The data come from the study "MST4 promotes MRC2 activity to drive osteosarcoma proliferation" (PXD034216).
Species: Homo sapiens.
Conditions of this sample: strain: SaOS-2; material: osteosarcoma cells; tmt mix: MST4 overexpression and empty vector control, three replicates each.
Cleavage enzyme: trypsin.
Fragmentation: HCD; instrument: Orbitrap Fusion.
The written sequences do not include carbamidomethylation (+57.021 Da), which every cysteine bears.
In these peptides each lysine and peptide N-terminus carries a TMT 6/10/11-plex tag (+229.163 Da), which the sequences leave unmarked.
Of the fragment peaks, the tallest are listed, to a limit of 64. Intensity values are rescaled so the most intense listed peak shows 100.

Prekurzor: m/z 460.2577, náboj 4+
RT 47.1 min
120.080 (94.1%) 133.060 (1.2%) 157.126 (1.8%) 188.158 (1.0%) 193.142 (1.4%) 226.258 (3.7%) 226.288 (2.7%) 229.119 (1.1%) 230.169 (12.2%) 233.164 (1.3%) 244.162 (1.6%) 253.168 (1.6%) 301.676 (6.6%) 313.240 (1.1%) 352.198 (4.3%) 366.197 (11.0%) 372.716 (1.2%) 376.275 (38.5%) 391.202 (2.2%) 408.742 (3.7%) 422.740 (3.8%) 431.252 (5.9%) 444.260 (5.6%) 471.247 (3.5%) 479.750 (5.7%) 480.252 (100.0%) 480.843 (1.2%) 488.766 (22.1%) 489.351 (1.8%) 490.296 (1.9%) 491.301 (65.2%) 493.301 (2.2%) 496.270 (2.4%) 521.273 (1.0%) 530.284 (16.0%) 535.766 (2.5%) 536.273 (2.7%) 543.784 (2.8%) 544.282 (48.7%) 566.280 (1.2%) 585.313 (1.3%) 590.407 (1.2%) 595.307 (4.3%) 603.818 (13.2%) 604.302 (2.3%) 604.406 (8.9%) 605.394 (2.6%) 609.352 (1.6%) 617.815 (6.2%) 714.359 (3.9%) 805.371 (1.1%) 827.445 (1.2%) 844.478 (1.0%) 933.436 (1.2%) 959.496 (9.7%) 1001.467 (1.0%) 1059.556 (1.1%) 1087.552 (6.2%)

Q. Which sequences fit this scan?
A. TRDELDQFLDK [99%]

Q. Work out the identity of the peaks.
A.
m/z 120.08: F immonium
m/z 229.12: int(LD)
m/z 230.17: intact tag
m/z 244.16: b2(2+)
m/z 301.68: b3(2+)
m/z 366.20: b4(2+)
m/z 376.28: y1
m/z 422.74: b5(2+)
m/z 431.25: y5-H2O(2+)
m/z 471.25: b6-H2O(2+)
m/z 480.25: b6(2+)
m/z 488.77: y6-H2O(2+)
m/z 491.30: y2
m/z 535.77: b7-NH3(2+)
m/z 536.27: b7-NH3(2+)+i
m/z 544.28: b7(2+)
m/z 585.31: b3-NH3
m/z 617.82: b8(2+)
m/z 714.36: b4-NH3
m/z 827.45: b5-NH3
m/z 844.48: b5
m/z 959.50: b6
m/z 1059.56: a7
m/z 1087.55: b7

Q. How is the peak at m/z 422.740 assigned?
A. m/z 422.740: b5(2+), the first 5 residues (TRDEL), charge 2+.

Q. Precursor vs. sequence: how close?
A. From the calculated m/z, 460.2570, an error of +1.6 ppm follows.

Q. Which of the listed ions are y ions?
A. y1 and y2.